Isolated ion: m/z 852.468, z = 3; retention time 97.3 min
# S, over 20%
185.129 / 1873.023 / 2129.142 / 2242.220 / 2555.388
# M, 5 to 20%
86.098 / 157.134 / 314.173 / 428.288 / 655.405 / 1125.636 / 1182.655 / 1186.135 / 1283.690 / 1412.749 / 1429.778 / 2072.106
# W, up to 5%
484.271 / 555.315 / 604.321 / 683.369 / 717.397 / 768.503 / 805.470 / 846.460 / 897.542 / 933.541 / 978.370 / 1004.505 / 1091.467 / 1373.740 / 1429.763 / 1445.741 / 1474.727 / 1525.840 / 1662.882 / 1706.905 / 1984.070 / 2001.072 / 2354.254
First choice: ALELGAQPIHIETGPMELNLPAIK - 0.50; or ALEIGAQPIHIETGPMELNLPAIK - 0.50
The I/L forms fit the peaks equally well.
Measured neutral mass: 2554.382 Da
Fragment ions, assuming the first:
- 428.288: y4
- 655.405: y6
- 768.503: y7
- 897.542: y8
- 1125.636: y10
- 1182.655: y11
- 1283.690: y12
- 1412.749: y13
- 1525.840: y14
- 1662.882: y15
- 1873.023: y17
- 2001.072: y18
- 2072.106: y19
- 2129.142: y20
- 2242.220: y21
- 1186.135: y22²⁺
- 185.129: b2
- 314.173: b3
- 484.271: b5
- 555.315: b6
- 683.369: b7
- 1373.740: b13
- 1984.070: y18-NH3
- 2354.254: y22-NH3
- 157.134: a2
- 846.460: precursor-H2O³⁺
- 2555.388: precursor
- 86.098: L/I immonium

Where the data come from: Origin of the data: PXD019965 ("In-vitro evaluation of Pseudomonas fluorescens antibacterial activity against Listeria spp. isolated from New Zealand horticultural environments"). The biological material was derived from Pseudomonas fluorescens. Proteins were subjected to digestion with trypsin. What were the spectra measured on? TripleTOF 6600.